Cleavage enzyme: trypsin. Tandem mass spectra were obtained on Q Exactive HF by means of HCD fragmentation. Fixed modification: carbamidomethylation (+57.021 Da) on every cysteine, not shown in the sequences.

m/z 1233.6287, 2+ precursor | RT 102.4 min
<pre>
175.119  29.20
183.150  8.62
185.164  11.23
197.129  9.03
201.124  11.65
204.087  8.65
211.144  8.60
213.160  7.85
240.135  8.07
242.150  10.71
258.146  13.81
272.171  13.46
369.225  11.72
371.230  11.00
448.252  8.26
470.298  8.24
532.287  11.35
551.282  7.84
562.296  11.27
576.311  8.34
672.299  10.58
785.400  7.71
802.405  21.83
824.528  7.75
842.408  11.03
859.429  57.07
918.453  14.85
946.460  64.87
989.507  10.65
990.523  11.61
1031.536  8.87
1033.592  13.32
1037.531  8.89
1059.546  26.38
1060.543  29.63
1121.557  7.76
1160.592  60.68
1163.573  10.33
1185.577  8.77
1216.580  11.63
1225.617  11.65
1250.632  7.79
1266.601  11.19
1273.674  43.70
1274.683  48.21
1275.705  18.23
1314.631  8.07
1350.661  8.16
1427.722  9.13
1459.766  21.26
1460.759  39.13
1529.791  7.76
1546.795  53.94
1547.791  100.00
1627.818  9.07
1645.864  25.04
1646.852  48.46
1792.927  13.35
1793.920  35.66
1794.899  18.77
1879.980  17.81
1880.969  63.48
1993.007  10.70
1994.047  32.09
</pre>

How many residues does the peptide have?
Number of residues: 23.

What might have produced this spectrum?
GESTVLSFVSWLTLSGPEQSSVR - confident

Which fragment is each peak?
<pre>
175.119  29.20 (y1)
183.150  8.62 (?)
185.164  11.23 (int VL-CO)
197.129  9.03 (?)
201.124  11.65 (int TV)
204.087  8.65 (?)
211.144  8.60 (?)
213.160  7.85 (int VL)
240.135  8.07 (int LSG-H2O)
242.150  10.71 (?)
258.146  13.81 (int LSG)
272.171  13.46 (?)
369.225  11.72 (?)
371.230  11.00 (?)
448.252  8.26 (y4)
470.298  8.24 (?)
532.287  11.35 (?)
551.282  7.84 (?)
562.296  11.27 (?)
576.311  8.34 (y5)
672.299  10.58 (?)
785.400  7.71 (?)
802.405  21.83 (y7)
824.528  7.75 (?)
842.408  11.03 (y8-NH3)
859.429  57.07 (y8)
918.453  14.85 (?)
946.460  64.87 (y9)
989.507  10.65 (?)
990.523  11.61 (?)
1031.536  8.87 (?)
1033.592  13.32 (?)
1037.531  8.89 (?)
1059.546  26.38 (y10)
1060.543  29.63 (y10 isotope)
1121.557  7.76 (?)
1160.592  60.68 (y11)
1163.573  10.33 (?)
1185.577  8.77 (?)
1216.580  11.63 (?)
1225.617  11.65 (?)
1250.632  7.79 (?)
1266.601  11.19 (?)
1273.674  43.70 (y12)
1274.683  48.21 (y12 isotope)
1275.705  18.23 (?)
1314.631  8.07 (?)
1350.661  8.16 (?)
1427.722  9.13 (?)
1459.766  21.26 (y13)
1460.759  39.13 (?)
1529.791  7.76 (?)
1546.795  53.94 (y14)
1547.791  100.00 (y14 isotope)
1627.818  9.07 (?)
1645.864  25.04 (y15)
1646.852  48.46 (b16-H2O)
1792.927  13.35 (y16)
1793.920  35.66 (?)
1794.899  18.77 (?)
1879.980  17.81 (?)
1880.969  63.48 (?)
1993.007  10.70 (?)
1994.047  32.09 (?)
</pre>

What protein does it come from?
Golgi-specific brefeldin A-resistance guanine nucleotide exchange factor 1 (GBF1, Q92538), residues 1073 to 1095.